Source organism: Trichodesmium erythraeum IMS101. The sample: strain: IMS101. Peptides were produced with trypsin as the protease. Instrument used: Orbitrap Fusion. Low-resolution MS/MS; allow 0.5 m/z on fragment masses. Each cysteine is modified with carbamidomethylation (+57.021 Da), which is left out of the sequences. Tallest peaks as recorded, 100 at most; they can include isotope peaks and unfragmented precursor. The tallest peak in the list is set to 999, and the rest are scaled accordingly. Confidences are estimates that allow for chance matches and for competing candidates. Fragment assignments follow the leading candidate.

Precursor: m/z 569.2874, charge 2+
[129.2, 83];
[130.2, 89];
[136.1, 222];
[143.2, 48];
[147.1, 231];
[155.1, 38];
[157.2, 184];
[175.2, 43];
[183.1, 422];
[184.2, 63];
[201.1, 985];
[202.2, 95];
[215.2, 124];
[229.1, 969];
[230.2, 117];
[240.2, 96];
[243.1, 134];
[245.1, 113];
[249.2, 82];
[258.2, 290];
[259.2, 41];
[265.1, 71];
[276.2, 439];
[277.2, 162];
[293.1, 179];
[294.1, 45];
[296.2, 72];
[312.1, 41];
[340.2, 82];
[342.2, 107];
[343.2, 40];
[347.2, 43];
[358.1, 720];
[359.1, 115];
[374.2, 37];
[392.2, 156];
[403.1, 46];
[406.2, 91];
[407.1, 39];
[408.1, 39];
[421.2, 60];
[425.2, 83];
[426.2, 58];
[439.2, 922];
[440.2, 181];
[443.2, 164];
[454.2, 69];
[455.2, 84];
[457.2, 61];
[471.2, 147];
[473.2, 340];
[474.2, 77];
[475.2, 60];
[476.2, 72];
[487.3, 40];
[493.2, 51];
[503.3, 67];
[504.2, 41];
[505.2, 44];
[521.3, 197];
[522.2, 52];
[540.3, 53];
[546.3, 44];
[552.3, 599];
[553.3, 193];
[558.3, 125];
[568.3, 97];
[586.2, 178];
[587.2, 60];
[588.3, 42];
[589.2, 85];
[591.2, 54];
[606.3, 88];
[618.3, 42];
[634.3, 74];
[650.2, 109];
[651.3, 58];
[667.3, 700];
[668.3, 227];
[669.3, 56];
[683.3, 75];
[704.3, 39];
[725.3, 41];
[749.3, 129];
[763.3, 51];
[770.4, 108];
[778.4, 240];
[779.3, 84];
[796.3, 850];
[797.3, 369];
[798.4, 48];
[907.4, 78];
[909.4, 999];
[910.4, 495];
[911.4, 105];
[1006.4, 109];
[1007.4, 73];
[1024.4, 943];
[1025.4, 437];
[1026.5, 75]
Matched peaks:
y(1) +K	147.1
y(2) +E	276.2
y(3) +Y	439.2
y(4) +L	552.3
y(5) +D	667.3
y(6) +E	796.3
y(7) +L	909.4
y(7)²⁺	455.2
y(8) +D	1024.4
b(2) +LD	229.1
b(3) +L	342.2
b(4) +E	471.2
b(5) +D	586.2
y(1)-H2O	129.2
y(2)-H2O	258.2
y(3)-H2O	421.2
y(6)-H2O	778.4
a(2)	201.1
a(4)	443.2
a(5)	558.3
immonium Y	136.1
y(3) isotope	440.2
y(4) isotope	553.3
b(5) isotope	587.2
y(5) isotope	668.3
y(6) isotope	797.3
y(7) isotope	910.4
y(8) isotope	1025.4
Proposed sequence: LDLEDLYEK (99%)
Modified residues: none | Elemental formula: C51H80N10O19 | Calculated mass: 1136.5601 Da | Precursor mass error: +0.1 ppm | Backbone bonds with an ion: 8 of 8 | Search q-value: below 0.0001 | Species: Trichodesmium erythraeum | Observed mass: 1136.560 Da | Stretches of unproven order: none